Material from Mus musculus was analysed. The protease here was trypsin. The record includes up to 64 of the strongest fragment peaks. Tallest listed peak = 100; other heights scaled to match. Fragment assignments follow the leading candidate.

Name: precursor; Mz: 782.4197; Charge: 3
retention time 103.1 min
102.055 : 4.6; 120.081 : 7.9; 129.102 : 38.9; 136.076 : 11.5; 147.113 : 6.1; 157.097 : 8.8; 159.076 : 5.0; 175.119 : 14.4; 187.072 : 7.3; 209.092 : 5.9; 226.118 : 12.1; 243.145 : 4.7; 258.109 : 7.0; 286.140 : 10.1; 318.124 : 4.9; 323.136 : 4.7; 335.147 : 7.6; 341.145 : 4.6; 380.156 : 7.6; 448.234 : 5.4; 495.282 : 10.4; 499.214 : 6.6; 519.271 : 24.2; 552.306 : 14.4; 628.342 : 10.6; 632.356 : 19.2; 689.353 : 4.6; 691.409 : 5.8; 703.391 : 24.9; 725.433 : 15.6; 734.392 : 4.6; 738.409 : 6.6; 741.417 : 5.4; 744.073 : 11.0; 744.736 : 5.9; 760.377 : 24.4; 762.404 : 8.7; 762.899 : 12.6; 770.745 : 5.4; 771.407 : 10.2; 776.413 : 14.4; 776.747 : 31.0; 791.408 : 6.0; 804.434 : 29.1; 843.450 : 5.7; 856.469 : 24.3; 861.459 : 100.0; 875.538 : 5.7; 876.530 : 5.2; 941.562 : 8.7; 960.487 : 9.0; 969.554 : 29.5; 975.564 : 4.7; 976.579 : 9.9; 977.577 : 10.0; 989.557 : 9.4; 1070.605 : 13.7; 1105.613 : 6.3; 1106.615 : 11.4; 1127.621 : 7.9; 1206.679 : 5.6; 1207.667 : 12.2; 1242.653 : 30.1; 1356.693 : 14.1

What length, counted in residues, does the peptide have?
Residue count: 22.

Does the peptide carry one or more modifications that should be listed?
Yes, the peptide is modified: carbamidomethylation on C21.

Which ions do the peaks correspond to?
159.08 a2
175.12 y1
187.07 b2
243.15 NK internal
318.12 y2-NH3
335.15 y2
448.23 y3
495.28 y9 2+
519.27 y4
552.31 y10 2+
632.36 y5
703.39 y6
725.43 b7
734.39 b14-NH3 2+
744.07 y21 3+
762.40 b15-H2O 2+
762.90 b15-NH3 2+
771.41 b15 2+
776.41 precursor-H2O 3+
776.75 precursor-NH3 3+
804.43 y7
843.45 y8-H2O
856.47 b8
861.46 y8
941.56 a9
969.55 b9
989.56 y9
1070.61 b10
1106.62 y21-H2O 2+
1127.62 b11
1242.65 b12
1356.69 b13

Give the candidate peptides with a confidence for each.
DAGIRVIMITGDNKGTAIAIC[Carbamidomethyl]R 99%